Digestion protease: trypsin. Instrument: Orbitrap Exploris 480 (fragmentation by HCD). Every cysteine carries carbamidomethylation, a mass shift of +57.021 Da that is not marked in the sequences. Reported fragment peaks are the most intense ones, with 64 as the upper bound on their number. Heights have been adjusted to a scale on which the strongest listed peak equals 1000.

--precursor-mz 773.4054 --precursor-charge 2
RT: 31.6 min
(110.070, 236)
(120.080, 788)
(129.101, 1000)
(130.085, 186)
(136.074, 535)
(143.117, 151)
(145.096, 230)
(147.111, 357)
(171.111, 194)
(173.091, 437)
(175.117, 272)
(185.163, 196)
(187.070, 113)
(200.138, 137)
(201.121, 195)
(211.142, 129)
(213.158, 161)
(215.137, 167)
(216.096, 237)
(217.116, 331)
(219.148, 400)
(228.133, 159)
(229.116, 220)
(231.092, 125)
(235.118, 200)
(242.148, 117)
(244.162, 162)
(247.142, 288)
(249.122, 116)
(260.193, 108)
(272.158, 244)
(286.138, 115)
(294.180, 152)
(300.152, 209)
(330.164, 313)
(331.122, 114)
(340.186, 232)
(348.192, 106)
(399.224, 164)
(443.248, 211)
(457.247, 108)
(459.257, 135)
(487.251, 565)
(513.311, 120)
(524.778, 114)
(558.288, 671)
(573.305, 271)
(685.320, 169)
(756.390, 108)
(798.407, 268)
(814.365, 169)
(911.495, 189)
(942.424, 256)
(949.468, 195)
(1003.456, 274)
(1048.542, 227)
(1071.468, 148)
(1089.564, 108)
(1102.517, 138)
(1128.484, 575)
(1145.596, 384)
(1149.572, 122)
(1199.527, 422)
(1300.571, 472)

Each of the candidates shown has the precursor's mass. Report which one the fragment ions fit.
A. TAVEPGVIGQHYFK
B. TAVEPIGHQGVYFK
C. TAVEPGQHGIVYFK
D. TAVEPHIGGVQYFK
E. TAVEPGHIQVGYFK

Candidate D, TAVEPHIGGVQYFK.

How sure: 99%
Peak annotations: y1 (147.111); y2 (294.180); y3 (457.247); y7 (798.407); y8 (911.495); y9 (1048.542); y9²⁺ (524.778); y10 (1145.596); y10²⁺ (573.305); b2 (173.091); b3 (272.158); b11 (1089.564); y1-H2O (129.101); y1-NH3 (130.085); a2 (145.096); a3 (244.162); internal IGG (228.133); internal AVE (300.152); imm(H) (110.070); imm(F) (120.080); imm(Y) (136.074)